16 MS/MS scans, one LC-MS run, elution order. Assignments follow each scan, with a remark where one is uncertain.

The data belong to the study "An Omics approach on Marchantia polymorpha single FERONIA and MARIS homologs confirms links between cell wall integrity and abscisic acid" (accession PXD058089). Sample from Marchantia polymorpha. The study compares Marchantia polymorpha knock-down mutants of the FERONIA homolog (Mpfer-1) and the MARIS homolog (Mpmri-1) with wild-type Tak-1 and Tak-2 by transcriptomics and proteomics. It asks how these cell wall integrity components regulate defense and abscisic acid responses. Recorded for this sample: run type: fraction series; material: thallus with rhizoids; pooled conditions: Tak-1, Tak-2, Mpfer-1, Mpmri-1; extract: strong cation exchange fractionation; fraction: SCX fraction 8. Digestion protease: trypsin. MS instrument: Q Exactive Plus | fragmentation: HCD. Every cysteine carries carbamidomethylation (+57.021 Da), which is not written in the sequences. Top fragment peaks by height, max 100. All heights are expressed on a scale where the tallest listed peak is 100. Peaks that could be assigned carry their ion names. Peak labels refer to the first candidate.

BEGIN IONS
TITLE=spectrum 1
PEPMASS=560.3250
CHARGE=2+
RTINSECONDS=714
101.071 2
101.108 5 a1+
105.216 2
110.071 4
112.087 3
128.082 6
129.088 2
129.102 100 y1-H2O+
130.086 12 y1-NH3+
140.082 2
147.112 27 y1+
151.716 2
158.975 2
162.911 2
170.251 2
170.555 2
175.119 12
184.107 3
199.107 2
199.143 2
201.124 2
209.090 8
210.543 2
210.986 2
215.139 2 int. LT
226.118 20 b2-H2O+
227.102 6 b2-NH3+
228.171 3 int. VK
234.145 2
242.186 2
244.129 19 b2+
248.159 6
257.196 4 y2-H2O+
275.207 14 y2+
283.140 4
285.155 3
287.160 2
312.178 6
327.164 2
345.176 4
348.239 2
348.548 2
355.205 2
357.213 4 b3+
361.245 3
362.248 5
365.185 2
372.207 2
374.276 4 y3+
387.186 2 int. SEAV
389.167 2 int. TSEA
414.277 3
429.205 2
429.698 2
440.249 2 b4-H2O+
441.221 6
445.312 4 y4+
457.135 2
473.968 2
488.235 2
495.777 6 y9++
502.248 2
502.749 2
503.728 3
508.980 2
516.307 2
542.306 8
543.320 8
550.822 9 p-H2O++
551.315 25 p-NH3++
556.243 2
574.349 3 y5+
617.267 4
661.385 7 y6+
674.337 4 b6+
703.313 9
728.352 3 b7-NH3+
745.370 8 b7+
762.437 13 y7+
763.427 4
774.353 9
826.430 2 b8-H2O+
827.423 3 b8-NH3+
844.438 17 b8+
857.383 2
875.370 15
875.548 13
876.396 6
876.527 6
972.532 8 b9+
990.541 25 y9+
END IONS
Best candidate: KDLTSEAVKK via the M+1 peak
Estimated confidence: confident, 99%
Other contenders: -
Calculated monoisotopic mass: 1117.6343 Da
Matched intensity: 62%
Bond coverage: 9 of 9
Residues the ladder does not order: none

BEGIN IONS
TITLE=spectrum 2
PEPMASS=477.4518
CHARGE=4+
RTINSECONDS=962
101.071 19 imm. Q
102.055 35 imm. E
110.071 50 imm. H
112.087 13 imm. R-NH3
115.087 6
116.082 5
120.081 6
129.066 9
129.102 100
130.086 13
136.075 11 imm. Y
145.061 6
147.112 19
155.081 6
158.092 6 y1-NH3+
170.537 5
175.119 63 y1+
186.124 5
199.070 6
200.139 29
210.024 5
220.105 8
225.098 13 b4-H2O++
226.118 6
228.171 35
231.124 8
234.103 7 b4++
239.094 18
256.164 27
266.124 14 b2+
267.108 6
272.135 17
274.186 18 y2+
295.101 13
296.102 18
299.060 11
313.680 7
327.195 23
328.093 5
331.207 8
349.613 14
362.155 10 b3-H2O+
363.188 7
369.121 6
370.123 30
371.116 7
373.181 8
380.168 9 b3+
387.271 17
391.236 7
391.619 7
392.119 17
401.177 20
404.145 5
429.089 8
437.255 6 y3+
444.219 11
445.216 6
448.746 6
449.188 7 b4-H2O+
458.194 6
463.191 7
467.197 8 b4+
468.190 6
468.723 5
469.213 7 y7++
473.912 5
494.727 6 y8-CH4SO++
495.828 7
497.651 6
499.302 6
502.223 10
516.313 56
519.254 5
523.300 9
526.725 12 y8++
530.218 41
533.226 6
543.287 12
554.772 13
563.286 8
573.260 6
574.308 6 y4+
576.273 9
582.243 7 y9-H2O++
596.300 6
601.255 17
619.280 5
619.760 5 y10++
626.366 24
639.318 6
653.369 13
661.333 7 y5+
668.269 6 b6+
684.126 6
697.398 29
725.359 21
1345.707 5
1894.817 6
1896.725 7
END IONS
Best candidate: HQNSSNGEDM[Oxidation]ESHYVR via the M+1 peak
Estimated confidence: confident, 99%
Other contenders: -
Calculated monoisotopic mass: 1904.7708 Da
Matched intensity: 26%
Bond coverage: 11 of 15
Residues the ladder does not order: H1-Q2, S5-N6, G7-E8, M10-E11

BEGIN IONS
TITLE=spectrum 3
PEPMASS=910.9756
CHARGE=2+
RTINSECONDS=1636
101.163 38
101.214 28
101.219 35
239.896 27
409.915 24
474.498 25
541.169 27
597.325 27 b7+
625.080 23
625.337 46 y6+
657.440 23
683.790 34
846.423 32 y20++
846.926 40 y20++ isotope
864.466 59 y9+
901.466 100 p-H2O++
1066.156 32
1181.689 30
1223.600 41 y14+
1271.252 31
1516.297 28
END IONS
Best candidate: KPVGSGASGSGAPAAPAGPQR via the M+1 peak
Estimated confidence: possible, 60%
Other contenders: -

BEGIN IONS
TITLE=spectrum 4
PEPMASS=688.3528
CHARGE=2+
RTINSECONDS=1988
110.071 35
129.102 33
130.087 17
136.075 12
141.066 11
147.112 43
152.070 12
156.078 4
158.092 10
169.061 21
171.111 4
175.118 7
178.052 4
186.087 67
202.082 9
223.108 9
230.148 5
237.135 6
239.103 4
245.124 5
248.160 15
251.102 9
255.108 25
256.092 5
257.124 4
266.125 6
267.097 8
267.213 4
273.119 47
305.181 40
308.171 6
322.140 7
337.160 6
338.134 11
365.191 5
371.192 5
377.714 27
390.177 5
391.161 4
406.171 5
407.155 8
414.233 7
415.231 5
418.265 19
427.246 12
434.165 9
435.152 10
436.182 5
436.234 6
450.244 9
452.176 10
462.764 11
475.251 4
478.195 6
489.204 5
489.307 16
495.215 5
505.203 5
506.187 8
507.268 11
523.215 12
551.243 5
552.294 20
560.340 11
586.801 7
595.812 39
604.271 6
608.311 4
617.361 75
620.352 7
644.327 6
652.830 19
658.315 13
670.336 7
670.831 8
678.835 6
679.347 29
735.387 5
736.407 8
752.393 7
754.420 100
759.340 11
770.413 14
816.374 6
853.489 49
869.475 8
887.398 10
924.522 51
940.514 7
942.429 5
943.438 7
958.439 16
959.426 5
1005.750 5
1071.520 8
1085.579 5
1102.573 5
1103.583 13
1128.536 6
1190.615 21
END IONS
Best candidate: no reliable match

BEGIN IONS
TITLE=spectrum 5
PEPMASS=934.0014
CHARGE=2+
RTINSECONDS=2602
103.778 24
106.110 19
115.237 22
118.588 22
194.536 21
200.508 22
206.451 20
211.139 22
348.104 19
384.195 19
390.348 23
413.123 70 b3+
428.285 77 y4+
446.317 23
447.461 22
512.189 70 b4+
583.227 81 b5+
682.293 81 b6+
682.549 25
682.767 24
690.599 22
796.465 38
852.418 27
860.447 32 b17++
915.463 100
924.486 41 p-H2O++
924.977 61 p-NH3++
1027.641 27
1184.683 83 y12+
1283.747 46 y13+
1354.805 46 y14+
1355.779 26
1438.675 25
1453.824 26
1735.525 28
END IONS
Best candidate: CDHVAVGTGTVVNKPAIK via the M+1 peak
Estimated confidence: probable, 90%
Other contenders: -
Calculated monoisotopic mass: 1864.9829 Da
Matched intensity: 52%
Bond coverage: 6 of 17
Residues the ladder does not order: C1-H3, G7-K14, P15-I17

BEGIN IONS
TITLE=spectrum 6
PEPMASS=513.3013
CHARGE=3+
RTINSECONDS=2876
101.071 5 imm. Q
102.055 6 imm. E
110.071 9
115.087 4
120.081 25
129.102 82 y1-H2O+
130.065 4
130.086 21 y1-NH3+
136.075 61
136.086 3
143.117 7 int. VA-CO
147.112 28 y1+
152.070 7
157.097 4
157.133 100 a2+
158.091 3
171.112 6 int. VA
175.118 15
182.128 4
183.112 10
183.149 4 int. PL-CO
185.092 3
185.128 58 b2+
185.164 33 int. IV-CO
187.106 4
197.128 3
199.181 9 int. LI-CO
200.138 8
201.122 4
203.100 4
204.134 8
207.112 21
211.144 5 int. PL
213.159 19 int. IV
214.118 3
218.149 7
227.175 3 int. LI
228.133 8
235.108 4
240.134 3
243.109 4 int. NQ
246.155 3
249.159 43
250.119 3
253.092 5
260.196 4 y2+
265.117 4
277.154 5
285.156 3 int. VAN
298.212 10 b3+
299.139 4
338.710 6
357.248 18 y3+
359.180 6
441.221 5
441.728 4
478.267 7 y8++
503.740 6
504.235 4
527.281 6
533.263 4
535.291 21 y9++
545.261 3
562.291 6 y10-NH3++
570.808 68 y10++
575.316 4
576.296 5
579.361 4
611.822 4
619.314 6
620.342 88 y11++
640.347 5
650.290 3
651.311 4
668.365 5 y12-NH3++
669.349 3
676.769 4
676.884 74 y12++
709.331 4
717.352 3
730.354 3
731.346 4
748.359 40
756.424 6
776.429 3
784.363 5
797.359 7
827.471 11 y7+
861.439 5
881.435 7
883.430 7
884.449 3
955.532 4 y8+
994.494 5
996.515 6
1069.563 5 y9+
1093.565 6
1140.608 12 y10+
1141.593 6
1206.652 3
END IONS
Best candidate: ALIVANQANREPLK via the M+1 peak
Estimated confidence: confident, 99%
Other contenders: -
Calculated monoisotopic mass: 1535.8784 Da
Matched intensity: 59%
Bond coverage: 9 of 13
From protein: Small ribosomal subunit protein uS9c (AXG93_4012s1340, A0A176VLC2)
Residues: 181-194
Species: Marchantia polymorpha
Residues the ladder does not order: A1-L2, A8-E11

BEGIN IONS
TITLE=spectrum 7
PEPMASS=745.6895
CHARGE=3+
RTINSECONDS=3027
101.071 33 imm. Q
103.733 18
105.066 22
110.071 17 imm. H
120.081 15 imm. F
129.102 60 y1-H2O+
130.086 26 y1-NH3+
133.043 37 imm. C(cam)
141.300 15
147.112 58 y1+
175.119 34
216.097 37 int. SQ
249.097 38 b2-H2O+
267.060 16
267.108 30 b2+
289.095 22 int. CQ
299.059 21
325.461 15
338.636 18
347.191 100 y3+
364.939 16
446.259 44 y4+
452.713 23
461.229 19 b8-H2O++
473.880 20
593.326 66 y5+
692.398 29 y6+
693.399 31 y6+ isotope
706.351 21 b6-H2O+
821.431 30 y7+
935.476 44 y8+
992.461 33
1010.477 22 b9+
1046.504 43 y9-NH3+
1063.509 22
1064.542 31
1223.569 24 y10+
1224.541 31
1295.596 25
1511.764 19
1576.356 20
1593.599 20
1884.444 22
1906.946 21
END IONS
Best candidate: EHKDTLSQACQNEVFVAEK via the M+2 peak
Estimated confidence: probable, 95%
Other contenders: -
Calculated monoisotopic mass: 2232.0481 Da
Matched intensity: 65%
Bond coverage: 9 of 18
From protein: Golgi apparatus protein 1 (AXG93_2587s1140, A0A176WQL7)
Residues: 164-182
Species: Marchantia polymorpha
Residues the ladder does not order: E1-H2, K3-A9, C10-Q11, A17-E18

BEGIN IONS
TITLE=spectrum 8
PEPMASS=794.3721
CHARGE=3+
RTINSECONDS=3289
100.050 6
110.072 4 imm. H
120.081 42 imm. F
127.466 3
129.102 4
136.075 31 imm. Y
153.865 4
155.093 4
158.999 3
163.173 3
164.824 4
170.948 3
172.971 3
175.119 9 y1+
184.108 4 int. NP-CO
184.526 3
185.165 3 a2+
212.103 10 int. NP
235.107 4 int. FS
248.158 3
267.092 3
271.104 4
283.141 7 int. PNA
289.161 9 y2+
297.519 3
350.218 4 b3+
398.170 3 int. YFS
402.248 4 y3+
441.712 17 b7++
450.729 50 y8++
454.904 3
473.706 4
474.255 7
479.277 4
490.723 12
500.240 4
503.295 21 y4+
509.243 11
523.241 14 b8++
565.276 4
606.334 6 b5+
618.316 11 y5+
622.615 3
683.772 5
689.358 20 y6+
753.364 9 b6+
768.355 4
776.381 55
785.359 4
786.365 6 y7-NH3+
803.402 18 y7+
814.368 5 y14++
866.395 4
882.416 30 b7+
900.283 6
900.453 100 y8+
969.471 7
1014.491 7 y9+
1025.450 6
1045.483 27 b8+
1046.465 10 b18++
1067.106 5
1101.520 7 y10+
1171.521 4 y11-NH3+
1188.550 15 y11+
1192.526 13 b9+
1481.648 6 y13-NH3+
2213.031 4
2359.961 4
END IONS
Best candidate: VLHQQM[Oxidation]EYFSSNPNADTINR via the M+1 peak
Estimated confidence: confident, 99%
Other contenders: -
Calculated monoisotopic mass: 2379.0914 Da
Matched intensity: 72%
Bond coverage: 16 of 19
From protein: Uncharacterized protein (AXG93_815s1090, A0A176W049)
Residues: 110-129
Species: Marchantia polymorpha
Residues the ladder does not order: V1-H3

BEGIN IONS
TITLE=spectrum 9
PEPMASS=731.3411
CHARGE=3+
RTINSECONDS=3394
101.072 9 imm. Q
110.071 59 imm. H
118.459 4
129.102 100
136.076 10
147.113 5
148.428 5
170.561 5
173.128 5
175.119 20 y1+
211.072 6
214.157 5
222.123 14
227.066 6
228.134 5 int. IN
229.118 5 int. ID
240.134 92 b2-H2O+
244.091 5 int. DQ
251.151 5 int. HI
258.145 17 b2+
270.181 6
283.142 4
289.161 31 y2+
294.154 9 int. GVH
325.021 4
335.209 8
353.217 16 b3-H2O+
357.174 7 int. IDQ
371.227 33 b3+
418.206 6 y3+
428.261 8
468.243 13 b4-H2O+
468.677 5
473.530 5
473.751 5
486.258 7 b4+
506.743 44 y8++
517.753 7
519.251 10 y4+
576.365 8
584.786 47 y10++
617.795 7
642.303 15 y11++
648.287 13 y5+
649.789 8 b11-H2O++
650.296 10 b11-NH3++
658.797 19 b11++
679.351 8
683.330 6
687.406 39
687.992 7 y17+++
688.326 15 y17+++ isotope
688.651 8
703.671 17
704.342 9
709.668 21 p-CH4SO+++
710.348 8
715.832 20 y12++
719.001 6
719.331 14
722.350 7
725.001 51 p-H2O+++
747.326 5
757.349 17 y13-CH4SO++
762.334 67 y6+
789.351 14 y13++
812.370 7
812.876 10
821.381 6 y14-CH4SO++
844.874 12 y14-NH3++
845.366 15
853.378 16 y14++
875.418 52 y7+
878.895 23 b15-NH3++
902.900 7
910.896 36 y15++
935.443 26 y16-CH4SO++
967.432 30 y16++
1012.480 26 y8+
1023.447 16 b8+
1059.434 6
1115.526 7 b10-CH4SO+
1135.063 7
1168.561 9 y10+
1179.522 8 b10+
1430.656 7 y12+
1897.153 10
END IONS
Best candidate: EKIDQM[Oxidation]FDGVHINETENR via the M+1 peak
Estimated confidence: confident, 99%
Other contenders: -
Calculated monoisotopic mass: 2190.0011 Da
Matched intensity: 70%
Bond coverage: 16 of 17
Residues the ladder does not order: G9-V10

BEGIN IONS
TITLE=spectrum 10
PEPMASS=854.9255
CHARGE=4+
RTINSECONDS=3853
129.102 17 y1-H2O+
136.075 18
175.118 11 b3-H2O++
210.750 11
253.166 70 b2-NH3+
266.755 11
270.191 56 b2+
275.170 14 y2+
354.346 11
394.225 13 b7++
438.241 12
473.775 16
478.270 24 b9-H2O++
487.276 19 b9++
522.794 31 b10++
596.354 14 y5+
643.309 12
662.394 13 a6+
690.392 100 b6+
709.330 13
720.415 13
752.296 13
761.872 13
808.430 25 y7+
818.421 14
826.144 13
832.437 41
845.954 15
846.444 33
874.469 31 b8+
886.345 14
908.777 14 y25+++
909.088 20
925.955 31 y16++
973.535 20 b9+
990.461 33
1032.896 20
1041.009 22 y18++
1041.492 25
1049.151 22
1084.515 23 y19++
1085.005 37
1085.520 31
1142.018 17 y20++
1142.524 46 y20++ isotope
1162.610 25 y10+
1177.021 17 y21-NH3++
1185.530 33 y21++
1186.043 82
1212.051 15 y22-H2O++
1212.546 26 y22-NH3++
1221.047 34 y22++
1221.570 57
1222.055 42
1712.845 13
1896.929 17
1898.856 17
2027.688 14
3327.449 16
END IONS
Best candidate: IRPPPEPSVASDSTESEITEEPKEPDALHQK via the M+3 peak
Estimated confidence: probable, 90%
Other contenders: -
Calculated monoisotopic mass: 3412.6634 Da
Matched intensity: 51%
Bond coverage: 14 of 30
Residues the ladder does not order: I1-R2, P3-E6, T14-E15, S16-E21, P22-E24, P25-D26, A27-H29, Q30-K31

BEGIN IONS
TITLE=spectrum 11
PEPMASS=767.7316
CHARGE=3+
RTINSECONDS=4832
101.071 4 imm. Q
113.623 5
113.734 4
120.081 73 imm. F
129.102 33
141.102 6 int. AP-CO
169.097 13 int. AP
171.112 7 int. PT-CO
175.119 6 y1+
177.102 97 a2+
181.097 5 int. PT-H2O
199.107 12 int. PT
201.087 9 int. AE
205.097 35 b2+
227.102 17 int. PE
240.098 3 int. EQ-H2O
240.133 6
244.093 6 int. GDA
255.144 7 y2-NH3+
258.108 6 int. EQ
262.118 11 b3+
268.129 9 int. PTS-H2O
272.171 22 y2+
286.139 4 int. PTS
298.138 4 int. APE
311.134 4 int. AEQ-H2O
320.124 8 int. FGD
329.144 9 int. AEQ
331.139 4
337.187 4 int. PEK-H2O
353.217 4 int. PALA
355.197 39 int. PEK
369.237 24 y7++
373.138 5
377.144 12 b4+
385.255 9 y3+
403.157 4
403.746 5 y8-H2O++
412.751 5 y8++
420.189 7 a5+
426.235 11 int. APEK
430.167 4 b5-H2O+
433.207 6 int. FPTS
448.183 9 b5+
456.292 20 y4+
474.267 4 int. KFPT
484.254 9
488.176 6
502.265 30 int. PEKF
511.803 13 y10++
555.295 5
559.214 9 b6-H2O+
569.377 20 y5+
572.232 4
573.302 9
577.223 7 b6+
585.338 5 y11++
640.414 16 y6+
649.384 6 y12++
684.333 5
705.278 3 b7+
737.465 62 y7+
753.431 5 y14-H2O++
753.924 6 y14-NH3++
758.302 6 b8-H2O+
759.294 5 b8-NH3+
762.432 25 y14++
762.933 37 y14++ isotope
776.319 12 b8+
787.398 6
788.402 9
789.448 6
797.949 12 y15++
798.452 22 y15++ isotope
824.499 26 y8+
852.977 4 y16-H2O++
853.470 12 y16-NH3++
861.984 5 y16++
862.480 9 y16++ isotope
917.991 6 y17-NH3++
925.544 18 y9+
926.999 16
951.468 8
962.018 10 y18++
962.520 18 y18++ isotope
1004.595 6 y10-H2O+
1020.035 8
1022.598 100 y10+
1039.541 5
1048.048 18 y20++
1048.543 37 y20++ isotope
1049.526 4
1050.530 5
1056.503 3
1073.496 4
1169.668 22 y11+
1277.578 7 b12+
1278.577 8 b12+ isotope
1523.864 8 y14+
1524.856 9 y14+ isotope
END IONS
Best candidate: GFGDAEQAPEKFPTSPALAIPR via the M+2 peak
Estimated confidence: confident, 99%
Other contenders: -
Calculated monoisotopic mass: 2298.1644 Da
Matched intensity: 87%
Bond coverage: 19 of 21
Residues the ladder does not order: G1-F2, P9-E10

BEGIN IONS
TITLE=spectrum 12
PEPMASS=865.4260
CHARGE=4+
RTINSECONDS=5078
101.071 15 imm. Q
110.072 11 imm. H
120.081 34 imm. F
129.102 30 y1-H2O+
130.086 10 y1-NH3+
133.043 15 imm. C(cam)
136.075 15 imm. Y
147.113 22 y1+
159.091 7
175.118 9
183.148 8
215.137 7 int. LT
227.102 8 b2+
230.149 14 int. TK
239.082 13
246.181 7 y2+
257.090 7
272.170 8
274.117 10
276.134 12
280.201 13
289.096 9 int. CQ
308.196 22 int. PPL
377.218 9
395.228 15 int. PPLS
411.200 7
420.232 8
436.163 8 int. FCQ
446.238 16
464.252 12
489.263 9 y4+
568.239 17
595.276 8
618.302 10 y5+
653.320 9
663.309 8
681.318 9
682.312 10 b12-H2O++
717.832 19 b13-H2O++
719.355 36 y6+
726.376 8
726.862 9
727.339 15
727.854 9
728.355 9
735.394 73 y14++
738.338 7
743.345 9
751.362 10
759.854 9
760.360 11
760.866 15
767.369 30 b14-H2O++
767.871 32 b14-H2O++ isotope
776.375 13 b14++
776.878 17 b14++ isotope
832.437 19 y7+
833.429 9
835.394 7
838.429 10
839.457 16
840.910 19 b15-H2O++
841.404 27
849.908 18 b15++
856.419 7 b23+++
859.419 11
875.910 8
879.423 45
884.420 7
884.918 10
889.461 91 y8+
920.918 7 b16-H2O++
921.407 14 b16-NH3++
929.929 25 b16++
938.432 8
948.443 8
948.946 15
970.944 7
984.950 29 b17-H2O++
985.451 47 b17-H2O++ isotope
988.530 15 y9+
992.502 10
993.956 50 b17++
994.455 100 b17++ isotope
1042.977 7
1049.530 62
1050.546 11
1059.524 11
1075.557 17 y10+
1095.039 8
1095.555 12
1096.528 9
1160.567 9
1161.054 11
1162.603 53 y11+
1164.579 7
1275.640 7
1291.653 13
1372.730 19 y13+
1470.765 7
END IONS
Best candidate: EPTKPDYENVAHAVFCQPPLSSVGLTEDQVK via the M+3 peak
Estimated confidence: probable, 95%
Other contenders: -
Calculated monoisotopic mass: 3454.6715 Da
Matched intensity: 60%
Bond coverage: 16 of 30
Residues the ladder does not order: E1-P2, T3-V14, P19-L20, D28-Q29

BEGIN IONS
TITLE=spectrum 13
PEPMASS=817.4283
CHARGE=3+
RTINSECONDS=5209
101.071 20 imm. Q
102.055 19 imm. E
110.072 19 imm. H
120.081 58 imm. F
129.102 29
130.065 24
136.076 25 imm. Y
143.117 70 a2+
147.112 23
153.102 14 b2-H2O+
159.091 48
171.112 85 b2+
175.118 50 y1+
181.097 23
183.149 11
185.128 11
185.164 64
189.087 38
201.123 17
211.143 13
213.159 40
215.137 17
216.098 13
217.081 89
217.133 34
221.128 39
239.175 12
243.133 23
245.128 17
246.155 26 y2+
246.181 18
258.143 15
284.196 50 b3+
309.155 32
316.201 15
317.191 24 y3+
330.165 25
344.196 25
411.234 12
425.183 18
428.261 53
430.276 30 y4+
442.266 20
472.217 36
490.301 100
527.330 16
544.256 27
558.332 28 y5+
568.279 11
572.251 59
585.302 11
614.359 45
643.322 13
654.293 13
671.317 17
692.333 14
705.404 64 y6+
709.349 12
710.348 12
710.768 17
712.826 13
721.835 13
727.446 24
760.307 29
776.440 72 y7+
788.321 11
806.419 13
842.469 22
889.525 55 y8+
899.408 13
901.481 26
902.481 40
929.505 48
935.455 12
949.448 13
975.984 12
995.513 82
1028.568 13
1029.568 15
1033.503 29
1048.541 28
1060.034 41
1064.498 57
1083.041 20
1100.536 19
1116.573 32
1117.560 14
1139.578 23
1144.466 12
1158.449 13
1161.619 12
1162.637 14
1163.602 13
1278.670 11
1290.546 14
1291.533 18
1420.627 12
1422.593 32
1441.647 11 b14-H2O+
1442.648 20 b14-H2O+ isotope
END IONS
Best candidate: AVLVDGSYHEVDSSVLAFQLAAR via the M+3 peak
Estimated confidence: confident, 99%
Other contenders: -
Calculated monoisotopic mass: 2446.2492 Da
Matched intensity: 27%
Bond coverage: 10 of 22
From protein: Elongation factor G, chloroplastic (AXG93_4577s1040, A0A176W5Y1)
Residues: 657-679
Species: Marchantia polymorpha
Residues the ladder does not order: A1-V2, V4-V15

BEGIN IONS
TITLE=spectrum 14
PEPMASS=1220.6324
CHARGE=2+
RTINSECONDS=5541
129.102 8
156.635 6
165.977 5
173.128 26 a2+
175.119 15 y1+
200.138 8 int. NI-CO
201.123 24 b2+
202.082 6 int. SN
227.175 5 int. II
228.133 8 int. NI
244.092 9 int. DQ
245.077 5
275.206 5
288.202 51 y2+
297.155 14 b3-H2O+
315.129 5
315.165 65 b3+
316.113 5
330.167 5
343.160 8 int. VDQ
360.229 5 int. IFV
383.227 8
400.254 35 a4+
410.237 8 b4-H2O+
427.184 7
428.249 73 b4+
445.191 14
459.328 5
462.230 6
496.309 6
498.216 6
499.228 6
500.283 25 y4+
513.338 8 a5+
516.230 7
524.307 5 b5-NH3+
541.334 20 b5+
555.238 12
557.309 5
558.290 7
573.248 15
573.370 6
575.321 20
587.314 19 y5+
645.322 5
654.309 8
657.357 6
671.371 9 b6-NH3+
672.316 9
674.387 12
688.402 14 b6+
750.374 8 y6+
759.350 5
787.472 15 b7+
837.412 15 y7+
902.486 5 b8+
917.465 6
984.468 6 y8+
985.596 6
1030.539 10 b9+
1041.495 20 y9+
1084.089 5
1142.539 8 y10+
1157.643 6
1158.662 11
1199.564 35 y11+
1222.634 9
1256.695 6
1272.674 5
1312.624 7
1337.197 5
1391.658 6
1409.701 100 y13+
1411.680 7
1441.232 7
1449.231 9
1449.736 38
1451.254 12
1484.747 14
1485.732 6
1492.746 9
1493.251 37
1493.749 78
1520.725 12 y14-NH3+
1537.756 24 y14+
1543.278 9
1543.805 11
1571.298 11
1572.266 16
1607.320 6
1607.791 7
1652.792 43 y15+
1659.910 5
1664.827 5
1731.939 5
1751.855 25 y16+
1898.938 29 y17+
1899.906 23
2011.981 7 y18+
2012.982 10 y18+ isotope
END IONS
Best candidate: ISNIIFVDQPIGTGFSYSPDIR via the M+1 peak
Estimated confidence: confident, 99%
Other contenders: -
Calculated monoisotopic mass: 2438.2482 Da
Matched intensity: 58%
Bond coverage: 18 of 21
From protein: Carboxypeptidase (AXG93_1040s1480, A0A176VF02)
Residues: 171-192
Species: Marchantia polymorpha
Residues the ladder does not order: I1-S2, P10-I11, P19-D20

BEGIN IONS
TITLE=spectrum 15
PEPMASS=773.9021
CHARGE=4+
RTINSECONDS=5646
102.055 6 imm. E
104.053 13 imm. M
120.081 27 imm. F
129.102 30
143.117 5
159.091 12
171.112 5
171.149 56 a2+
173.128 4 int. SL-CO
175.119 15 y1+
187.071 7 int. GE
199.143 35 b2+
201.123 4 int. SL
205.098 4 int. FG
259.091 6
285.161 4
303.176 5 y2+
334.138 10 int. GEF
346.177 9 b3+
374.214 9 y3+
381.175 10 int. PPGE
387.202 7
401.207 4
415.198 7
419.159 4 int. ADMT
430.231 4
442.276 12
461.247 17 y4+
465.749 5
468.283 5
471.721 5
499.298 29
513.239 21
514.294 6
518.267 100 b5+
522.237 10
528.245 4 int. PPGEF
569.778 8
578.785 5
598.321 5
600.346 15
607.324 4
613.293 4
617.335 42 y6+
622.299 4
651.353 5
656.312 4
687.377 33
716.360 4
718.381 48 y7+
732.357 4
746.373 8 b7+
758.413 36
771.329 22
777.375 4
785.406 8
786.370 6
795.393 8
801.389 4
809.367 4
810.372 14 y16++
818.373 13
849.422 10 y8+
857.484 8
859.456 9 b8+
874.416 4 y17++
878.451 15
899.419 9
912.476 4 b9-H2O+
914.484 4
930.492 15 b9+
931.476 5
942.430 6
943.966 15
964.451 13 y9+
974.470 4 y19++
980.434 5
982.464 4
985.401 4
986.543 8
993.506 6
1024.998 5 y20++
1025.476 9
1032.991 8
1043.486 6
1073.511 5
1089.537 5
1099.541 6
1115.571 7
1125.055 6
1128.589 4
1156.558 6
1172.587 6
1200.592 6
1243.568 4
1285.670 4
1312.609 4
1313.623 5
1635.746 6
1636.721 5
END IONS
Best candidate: VVM[Oxidation]ATDLLALTSLKPPGEFGADMTVGSAQR via the M+1 peak
Estimated confidence: confident, 99%
Other contenders: -
Calculated monoisotopic mass: 3090.5730 Da
Matched intensity: 48%
Bond coverage: 18 of 29
From protein: Glycine cleavage system P protein (AXG93_1062s1130, A0A176W5Y8)
Residues: 314-343
Species: Marchantia polymorpha
Residues the ladder does not order: A4-T5, D6-L7, S12-L13, P15-A21, V25-G26

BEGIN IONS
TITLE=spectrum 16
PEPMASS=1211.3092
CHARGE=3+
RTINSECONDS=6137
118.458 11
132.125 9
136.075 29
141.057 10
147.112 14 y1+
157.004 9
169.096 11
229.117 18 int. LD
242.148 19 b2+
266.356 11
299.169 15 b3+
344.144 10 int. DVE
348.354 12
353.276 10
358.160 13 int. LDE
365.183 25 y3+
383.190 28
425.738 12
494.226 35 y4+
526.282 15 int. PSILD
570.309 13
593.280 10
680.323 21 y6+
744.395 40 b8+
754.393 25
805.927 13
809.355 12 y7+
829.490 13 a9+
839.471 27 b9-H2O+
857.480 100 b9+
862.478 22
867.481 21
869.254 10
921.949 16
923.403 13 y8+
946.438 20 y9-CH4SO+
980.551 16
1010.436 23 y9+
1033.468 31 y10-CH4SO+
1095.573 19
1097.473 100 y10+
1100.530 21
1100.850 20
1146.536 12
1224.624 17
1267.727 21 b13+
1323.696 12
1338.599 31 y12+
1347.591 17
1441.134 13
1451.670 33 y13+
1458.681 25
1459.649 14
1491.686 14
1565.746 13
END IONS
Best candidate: IQGIGAGFIPSILDVEILDEVIQISSNESVEM[Oxidation]AK via the M+1 peak
Estimated confidence: probable, 90%
Other contenders: -
Calculated monoisotopic mass: 3629.8750 Da
Matched intensity: 57%
Bond coverage: 15 of 33
From protein: Cysteine synthase (AXG93_4510s1100, A0A176WGR1)
Residues: 405-438
Species: Marchantia polymorpha
Residues the ladder does not order: I1-Q2, I4-F8, P10-L13, D14-V21, Q23-I24, S29-V30, M32-A33